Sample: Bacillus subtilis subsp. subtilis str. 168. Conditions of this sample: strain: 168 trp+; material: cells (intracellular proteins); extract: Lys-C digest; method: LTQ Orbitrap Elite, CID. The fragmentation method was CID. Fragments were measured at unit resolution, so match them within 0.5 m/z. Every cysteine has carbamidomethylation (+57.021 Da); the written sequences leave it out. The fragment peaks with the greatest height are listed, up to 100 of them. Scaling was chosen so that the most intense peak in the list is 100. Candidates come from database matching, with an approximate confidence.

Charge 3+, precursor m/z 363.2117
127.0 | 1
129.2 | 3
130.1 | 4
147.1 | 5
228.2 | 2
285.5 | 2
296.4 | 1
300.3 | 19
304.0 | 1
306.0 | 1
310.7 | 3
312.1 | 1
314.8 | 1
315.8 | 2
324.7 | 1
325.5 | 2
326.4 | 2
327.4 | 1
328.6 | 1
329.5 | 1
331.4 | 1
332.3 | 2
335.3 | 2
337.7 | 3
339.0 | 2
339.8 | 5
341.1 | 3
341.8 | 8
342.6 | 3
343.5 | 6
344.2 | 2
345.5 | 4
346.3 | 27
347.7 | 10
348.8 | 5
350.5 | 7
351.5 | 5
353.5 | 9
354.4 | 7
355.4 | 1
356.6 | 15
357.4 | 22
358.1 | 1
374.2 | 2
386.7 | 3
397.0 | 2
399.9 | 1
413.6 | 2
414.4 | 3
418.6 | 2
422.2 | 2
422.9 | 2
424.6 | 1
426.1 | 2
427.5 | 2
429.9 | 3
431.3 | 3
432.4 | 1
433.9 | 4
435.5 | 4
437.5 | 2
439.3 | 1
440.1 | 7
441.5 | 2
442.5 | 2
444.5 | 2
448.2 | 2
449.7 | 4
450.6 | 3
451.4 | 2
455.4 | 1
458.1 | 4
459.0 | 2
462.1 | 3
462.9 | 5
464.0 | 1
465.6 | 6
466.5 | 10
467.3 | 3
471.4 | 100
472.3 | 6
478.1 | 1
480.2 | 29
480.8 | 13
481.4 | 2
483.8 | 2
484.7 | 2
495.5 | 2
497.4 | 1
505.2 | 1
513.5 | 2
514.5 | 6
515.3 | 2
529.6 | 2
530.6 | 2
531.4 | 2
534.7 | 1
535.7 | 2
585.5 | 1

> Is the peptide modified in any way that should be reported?
None.

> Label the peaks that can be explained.
147.1: y1+ +K; 466.5: y8++; 471.4: b8++

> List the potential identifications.
RAETVRIDK
P(correct): 99%

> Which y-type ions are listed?
y1 and y8.

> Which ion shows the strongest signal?
The ion b8++ gives the peak at m/z 471.4; it corresponds to the first 8 residues (RAETVRID), charge 2+.

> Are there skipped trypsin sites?
Uncut after R1 and R6; total 2.